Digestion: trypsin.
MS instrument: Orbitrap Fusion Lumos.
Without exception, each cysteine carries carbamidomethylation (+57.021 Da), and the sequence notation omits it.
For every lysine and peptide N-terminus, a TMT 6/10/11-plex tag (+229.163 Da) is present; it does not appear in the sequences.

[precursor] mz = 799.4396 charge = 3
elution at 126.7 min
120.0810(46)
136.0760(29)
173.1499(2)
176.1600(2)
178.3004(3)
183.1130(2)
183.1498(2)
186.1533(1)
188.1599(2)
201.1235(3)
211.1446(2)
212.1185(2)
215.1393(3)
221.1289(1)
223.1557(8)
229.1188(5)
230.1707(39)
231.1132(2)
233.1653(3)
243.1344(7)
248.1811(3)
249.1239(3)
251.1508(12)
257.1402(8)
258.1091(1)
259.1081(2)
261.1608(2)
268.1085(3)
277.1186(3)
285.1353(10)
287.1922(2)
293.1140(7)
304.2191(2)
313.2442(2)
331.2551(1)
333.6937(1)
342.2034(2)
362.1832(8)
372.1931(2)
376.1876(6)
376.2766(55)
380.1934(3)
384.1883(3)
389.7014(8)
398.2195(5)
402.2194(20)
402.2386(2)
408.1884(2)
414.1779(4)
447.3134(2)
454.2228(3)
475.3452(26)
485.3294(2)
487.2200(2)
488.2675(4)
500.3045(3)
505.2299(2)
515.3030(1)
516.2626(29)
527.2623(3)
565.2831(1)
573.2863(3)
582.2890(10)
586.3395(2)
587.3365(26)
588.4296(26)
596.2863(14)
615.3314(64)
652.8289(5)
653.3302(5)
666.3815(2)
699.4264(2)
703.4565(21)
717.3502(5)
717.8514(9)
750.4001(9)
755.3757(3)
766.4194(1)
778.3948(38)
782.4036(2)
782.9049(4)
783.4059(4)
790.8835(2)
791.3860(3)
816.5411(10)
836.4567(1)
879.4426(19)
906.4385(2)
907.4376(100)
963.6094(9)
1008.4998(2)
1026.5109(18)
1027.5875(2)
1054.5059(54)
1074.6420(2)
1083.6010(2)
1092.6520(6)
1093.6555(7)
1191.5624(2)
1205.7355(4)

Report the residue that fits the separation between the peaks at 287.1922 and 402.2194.
The interval measures 115.0272 and matches aspartate (D), residue mass 115.0269.

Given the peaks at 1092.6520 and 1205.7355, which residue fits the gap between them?
Here the gap is 113.0835, a match for leucine or isoleucine (L/I) with its residue mass of 113.0841.

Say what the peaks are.
376.28 = y1, 475.35 = y2, 588.43 = y3, 703.46 = y4, 816.54 = y5, 963.61 = y6, 1092.65 = y7, 1205.74 = y8, 287.19 = b1, 402.22 = b2, 516.26 = b3, 615.33 = b4, 778.39 = b5, 907.44 = b6, 1054.51 = b7, 1191.56 = b8, 596.29 = b8++, 652.83 = b9++, 717.35 = b10++, 790.88 = b11++, 1074.64 = y7-H2O, 488.27 = a3, 587.34 = a4, 750.40 = a5, 879.44 = a6, 1026.51 = a7, 201.12 = int. LD-CO, 215.14 = int. LE-CO, 223.16 = int. HL-CO, 229.12 = int. LD, 233.17 = int. FL-CO, 243.13 = int. LE, 249.12 = int. EF-CO, 251.15 = int. HL, 257.14 = int. FH-CO, 259.11 = int. EF-H2O, 261.16 = int. FL, 277.12 = int. EF, 285.14 = int. FH, 293.11 = int. YE, 342.20 = int. LDL, 362.18 = int. HLE-H2O, 376.19 = int. FLD, 380.19 = int. HLE, 398.22 = int. FHL, 414.18 = int. EFH, 505.23 = int. EFLD, 527.26 = int. EFHL, 120.08 = Imm-F, 136.08 = Imm-Y, 230.17 = whole tag, 653.33 = b9++ isotope, 791.39 = b11++ isotope, 1093.66 = y7 isotope

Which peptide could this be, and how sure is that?
GDNVYEFHLEFLDLVK (0.99)

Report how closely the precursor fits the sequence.
theoretical_mz=799.4349; error=+5.8 ppm.

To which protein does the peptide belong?
Very-long-chain (3R)-3-hydroxyacyl-CoA dehydratase 3 (Hacd3, Q8K2C9), residues 51 to 66.

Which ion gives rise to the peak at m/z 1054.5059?
m/z 1054.5059 is due to b7, that is, the first 7 residues (GDNVYEF), charge 1+.

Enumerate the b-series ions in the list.
b1, b2, b3, b4, b5, b6, b7, b8, b9, b10 and b11.